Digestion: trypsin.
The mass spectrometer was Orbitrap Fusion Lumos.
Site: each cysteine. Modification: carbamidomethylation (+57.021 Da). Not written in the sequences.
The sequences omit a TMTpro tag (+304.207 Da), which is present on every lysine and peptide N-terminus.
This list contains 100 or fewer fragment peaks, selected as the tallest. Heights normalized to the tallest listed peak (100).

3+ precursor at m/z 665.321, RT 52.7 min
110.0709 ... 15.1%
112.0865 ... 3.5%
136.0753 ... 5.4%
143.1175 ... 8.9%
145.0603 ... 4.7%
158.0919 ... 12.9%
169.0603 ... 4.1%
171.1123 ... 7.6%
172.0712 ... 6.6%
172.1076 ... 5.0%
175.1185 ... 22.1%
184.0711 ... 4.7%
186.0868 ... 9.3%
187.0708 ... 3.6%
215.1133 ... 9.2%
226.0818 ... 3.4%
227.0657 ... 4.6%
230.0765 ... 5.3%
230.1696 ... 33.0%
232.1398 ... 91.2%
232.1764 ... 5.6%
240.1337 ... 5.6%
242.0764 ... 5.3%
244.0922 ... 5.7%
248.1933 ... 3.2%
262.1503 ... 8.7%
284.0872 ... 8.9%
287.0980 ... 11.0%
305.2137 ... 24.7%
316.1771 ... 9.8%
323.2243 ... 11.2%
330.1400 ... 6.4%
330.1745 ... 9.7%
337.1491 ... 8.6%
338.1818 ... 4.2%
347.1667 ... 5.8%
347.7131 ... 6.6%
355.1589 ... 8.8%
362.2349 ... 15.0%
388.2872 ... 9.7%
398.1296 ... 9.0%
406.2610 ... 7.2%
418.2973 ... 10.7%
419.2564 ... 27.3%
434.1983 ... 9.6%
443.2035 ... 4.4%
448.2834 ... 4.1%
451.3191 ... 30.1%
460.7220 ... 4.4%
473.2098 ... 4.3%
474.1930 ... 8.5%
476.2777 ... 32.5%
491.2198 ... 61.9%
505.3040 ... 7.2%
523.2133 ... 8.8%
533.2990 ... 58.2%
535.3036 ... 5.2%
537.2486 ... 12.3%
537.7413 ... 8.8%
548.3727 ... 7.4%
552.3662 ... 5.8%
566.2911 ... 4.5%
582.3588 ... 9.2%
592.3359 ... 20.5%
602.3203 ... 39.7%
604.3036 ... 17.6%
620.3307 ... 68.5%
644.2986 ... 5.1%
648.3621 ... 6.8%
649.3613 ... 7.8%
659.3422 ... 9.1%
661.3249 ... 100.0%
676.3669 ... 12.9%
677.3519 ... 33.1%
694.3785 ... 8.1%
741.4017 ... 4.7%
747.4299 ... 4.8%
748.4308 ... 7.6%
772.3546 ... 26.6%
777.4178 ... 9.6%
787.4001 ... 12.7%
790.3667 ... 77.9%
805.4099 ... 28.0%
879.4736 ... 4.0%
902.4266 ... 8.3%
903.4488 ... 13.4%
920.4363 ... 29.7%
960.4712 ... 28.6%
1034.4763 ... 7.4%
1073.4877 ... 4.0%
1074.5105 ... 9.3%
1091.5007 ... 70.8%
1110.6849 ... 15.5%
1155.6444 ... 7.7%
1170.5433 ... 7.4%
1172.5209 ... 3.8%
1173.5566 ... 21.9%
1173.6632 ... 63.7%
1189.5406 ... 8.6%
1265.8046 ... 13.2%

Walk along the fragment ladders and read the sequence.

The neutral mass is 1992.941 Da for the 3+ precursor at m/z 665.321.

y ladder, starting at 19.018 for water plus a proton, read from the C-terminus:
y1 175.1185: +156.1007 = R
y2 232.1398: +57.0213 = G
y3 347.1667: +115.0269 = D
y4 434.1983: +87.0316 = S
y5 491.2198: +57.0215 = G
y6 604.3036: +113.0838 = L/I
y7 661.3249: +57.0213 = G
y8 790.3667: +129.0418 = E
y9 903.4488: +113.0821 = L/I
y10 960.4712: +57.0224 = G
y11 1074.5105: +114.0393 = N
y12 1189.5406: +115.0301 = D
Intact peptide (MH+) less the final y ion: 804.41 = a gap (residues unknown)

Starting from a proton (1.007), the b series reads from the N-terminus:
b1 362.2349: +361.2276 = G with the terminal +304.21
b2 419.2564: +57.0215 = G
b3 476.2777: +57.0213 = G
b4 533.2990: +57.0213 = G
b5 620.3307: +87.0317 = S
b6 677.3519: +57.0212 = G
b7 805.4099: +128.0580 = Q
b8 920.4363: +115.0264 = D
b9 1034.4763: +114.0400 = N
b10 1091.5007: +57.0244 = G

GGGGSGQDNGLEGLGSDGR is the matched peptide, and its calculated mass is 1992.942 Da. The steps do not tell L from I, so the letters chosen there are not shown by the ladders.

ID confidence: almost certain
Explained peaks: 661.3249 is y7, 232.1398 is y2, 790.3667 is y8, 1091.5007 is b10, 620.3307 is b5, 491.2198 is y5, 533.2990 is b4, 602.3203 is b5-18, 677.3519 is b6, 476.2777 is b3, 920.4363 is b8, 960.4712 is y10, 805.4099 is b7, 419.2564 is b2, 772.3546 is y8-18, 305.2137 is intact tag, 175.1185 is y1, 592.3359 is a5, 604.3036 is y6, 362.2349 is b1, 903.4488 is y9, 158.0919 is y1-17, 787.4001 is b7-18, 287.0980 is int(DNG), 434.1983 is y4, 777.4178 is a7, 1074.5105 is y11, 186.0868 is int(GQ), 215.1133 is y2-17, 659.3422 is b6-18, 143.1175 is int(GL-28), 1189.5406 is y12, 474.1930 is y5-17, 902.4266 is b8-18, 649.3613 is a6, 171.1123 is int(GL), 1034.4763 is b9, 505.3040 is a4, 172.0712 is int(NG), 330.1400 is y3-17, 347.1667 is y3, 244.0922 is int(QD), 230.0765 is int(DN), 644.2986 is y7-17, 145.0603 is int(GS), 473.2098 is y5-18, 448.2834 is a3, 169.0603 is int(EG-18), 1073.4877 is b10-18, 1172.5209 is y12-17, 187.0708 is int(EG), 112.0865 is immonium R-17